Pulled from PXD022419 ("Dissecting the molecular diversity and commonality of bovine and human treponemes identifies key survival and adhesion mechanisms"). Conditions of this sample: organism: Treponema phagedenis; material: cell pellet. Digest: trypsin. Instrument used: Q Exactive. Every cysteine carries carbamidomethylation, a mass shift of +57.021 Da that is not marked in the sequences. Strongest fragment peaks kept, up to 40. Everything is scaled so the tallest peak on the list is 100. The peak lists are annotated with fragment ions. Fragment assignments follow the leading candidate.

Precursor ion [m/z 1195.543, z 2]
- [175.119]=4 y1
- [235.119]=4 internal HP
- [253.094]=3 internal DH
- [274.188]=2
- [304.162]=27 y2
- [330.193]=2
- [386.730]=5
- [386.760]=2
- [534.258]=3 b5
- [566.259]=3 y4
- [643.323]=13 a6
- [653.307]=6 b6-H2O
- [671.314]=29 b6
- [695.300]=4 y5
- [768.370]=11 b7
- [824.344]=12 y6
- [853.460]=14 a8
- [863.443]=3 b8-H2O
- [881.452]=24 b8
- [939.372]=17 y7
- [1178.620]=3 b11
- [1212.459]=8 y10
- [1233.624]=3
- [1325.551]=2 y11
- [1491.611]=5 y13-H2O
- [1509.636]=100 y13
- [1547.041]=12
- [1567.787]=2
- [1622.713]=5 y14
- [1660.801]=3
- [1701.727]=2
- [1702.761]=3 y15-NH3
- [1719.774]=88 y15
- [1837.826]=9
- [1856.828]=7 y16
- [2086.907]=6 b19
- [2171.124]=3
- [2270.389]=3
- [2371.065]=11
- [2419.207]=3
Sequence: TFGLDHPIPSLSADDEEFDER
P(correct): 0.99
Also possible: none
Mods: none; Backbone bonds with an ion: 12 of 20; Neutral mass: 2389.071 Da